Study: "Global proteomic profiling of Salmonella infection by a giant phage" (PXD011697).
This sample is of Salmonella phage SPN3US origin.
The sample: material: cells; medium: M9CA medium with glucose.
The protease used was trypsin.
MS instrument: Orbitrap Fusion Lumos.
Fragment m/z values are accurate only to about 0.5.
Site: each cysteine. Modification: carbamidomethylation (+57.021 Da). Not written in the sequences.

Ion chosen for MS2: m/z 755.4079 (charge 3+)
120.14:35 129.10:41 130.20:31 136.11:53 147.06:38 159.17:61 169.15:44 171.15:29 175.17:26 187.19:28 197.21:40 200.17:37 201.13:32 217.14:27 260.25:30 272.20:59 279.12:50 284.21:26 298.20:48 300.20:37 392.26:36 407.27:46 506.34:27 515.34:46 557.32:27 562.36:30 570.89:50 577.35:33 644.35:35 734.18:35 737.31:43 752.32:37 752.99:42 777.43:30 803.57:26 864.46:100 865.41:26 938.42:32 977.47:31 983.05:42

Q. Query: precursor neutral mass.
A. The m/z less the proton mass (1.00728), all multiplied by 3, is 2263.202 Da.

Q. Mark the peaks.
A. 147.06 y1, 260.25 y2, 407.27 y3, 506.34 y4, 577.35 y5, 777.43 y7, 864.46 y8, 977.47 y9, 983.05 y18(2+), 300.20 b2, 557.32 b4, 279.12 b4(2+), 938.42 b8, 570.89 b10(2+), 644.35 b11(2+), 129.10 y1-H2O, 272.20 a2, 120.14 imm. F, 159.17 imm. W, 865.41 y8 13C

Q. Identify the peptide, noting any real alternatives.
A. WLTRPNGLSDM[+15.9949]ISSLAVFLK (99%)

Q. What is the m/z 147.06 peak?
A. The ion observed at m/z 147.06 is y1. It represents the last residue (K), charge 1+.

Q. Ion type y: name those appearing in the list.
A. y1, y2, y3, y4, y5, y7, y8, y9 and y18.

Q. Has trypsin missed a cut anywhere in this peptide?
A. Zero.

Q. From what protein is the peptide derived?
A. Uncharacterized protein (SPN3US_0052, G5DEE5), residues 162 to 181.